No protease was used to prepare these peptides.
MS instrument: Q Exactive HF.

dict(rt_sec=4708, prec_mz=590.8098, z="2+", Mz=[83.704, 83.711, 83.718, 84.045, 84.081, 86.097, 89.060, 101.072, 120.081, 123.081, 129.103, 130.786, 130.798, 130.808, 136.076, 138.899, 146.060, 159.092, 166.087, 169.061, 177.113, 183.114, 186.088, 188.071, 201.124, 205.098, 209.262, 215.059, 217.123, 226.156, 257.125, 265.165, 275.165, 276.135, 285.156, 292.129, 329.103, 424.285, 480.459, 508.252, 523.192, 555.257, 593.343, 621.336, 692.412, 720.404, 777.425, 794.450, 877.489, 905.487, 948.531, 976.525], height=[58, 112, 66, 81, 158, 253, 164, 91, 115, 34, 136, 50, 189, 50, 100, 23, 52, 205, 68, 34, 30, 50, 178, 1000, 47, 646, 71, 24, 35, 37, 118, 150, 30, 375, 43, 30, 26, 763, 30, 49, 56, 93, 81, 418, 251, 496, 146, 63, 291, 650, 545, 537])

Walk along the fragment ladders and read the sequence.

The precursor ion at m/z 590.8098 carries charge 2+, so its neutral mass is 1179.605 Da.

b series, read from the N-terminus, starting from a proton (1.007):
b ion 508.252: +507.245 = an unassigned stretch
b ion 621.336: +113.084 = L/I
b ion 720.404: +99.068 = V
b ion 777.425: +57.021 = G
b ion 905.487: +128.062 = Q
b ion 976.525: +71.038 = A
End of the b ladder to MH+ - H2O: 186.08 = W

The steps fix [gap 507.245]LVGQAW, where a mass stands for residues that they leave open. Mass does not tell L from I, so L stands for either.

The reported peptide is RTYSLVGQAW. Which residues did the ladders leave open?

507.245: RTYS, 507.244 by calculation
The peptide's calculated mass is 1179.604 Da.

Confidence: almost certain, 99%
Ions assigned: 84.045 -> imm Q-NH3 | 86.097 -> imm L/I | 101.072 -> imm Q | 136.076 -> imm Y | 159.092 -> imm W | 183.114 -> int. SL-H2O | 186.088 -> int. GQ | 201.124 -> int. SL | 205.098 -> y1 | 257.125 -> int. GQA | 276.135 -> y2 | 285.156 -> int. VGQ | 508.252 -> b4 | 593.343 -> a5 | 621.336 -> b5 | 692.412 -> a6 | 720.404 -> b6 | 777.425 -> b7 | 877.489 -> a8 | 905.487 -> b8 | 948.531 -> a9 | 976.525 -> b9